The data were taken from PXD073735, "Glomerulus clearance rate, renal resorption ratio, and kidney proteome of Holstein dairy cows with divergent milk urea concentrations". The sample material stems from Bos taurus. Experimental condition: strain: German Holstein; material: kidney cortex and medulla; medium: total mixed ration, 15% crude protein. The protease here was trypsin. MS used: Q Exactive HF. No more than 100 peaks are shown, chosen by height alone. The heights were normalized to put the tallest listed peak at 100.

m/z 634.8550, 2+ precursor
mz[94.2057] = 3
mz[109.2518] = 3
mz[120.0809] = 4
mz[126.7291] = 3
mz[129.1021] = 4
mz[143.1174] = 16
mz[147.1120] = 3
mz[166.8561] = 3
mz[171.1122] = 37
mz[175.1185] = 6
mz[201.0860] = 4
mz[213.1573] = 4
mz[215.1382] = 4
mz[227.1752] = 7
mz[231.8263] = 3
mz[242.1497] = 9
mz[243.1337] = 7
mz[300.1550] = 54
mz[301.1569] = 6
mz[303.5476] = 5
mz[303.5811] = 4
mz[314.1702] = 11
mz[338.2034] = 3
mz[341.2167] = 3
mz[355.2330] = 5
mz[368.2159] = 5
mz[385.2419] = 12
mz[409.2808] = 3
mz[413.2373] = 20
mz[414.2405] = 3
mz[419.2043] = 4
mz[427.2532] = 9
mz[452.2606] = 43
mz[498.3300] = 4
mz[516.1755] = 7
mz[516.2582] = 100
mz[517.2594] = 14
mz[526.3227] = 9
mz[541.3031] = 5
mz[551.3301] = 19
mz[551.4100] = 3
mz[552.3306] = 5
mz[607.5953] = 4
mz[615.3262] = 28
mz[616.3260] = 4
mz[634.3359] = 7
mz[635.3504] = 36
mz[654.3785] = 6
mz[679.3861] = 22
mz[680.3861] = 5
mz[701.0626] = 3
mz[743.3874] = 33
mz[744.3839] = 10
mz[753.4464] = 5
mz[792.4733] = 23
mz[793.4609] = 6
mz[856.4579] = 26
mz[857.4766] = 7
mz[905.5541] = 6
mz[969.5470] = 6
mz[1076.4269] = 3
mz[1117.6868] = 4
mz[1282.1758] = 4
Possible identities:
1. VAEILQVPPM(ox)R - 99%
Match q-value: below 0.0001; Observed mass: 1267.695 Da; Order taken from the database: V1-A2, P9-M10
Ions assigned: 143.1174 [a2]; 171.1122 [b2]; 175.1185 [y1]; 201.0860 [AE internal]; 215.1382 [EI-CO internal]; 227.1752 [IL internal]; 242.1497 [LQ internal]; 243.1337 [EI internal]; 300.1550 [b3]; 301.1569 [b3 iso1]; 314.1702 [AEI internal]; 341.2167 [LQV internal]; 355.2330 [ILQ internal]; 385.2419 [a4]; 413.2373 [b4]; 414.2405 [b4 iso1]; 419.2043 [y3]; 427.2532 [AEIL internal]; 452.2606 [y4-CH4SO]; 498.3300 [a5]; 516.2582 [y4]; 517.2594 [y4 iso1]; 526.3227 [b5]; 551.3301 [y5-CH4SO]; 552.3306 [y5-CH4SO iso1]; 615.3262 [y5]; 616.3260 [y5 iso1]; 654.3785 [b6]; 679.3861 [y6-CH4SO]; 680.3861 [y6-CH4SO iso1]; 743.3874 [y6]; 744.3839 [y6 iso1]; 753.4464 [b7]; 792.4733 [y7-CH4SO]; 856.4579 [y7]; 905.5541 [y8-CH4SO]; 969.5470 [y8]